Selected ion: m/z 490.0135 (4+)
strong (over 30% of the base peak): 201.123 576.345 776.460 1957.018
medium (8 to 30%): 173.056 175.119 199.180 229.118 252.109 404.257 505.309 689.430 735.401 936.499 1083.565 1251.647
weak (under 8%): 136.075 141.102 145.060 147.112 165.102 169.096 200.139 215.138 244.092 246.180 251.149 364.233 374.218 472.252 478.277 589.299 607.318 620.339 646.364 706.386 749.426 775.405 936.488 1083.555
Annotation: 141.10 int PA-28 | 169.10 int PA | 175.12 y1 | 201.12 a2 | 229.12 b2 | 251.15 int LH | 252.11 int HN | 364.23 int LLH | 404.26 y3 | 478.28 int LLHN | 505.31 y4 | 576.35 y5 | 689.43 y6 | 706.39 b6 | 776.46 y7 | 936.49 y8 | 1083.57 y9 | 1251.65 y11 | 1957.02 parent
Likeliest peptide: VELLHNPAFC(+57.02)SLATTKR
Confidence: confident
Elemental formula: C86H141N25O25S
Bond coverage: 10 of 16
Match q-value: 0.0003
From protein: Complement C3 (C3, P01024)
Residues: 864-880
Organism: Homo sapiens
Neutral mass: 1956.025 Da
Order not fixed by the main ion series: V1-E2, L3-N6, P7-A8, T15-K16

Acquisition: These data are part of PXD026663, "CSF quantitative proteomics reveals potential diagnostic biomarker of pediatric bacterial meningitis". The sample is from Homo sapiens. CSF 50 ul, RapigestSF denaturation, DTT reduction, IAM alkylation, overnight trypsin digestion, desalting; nanoLC (EASY-nLC 1000) Q Exactive Plus, 120 min gradient, DDA HCD. Conditions of this sample: material: cerebrospinal fluid. Peptides were generated by digestion with trypsin. Peaks come from MaxQuant's processed lists, in which most multiply charged fragments are given as 1+.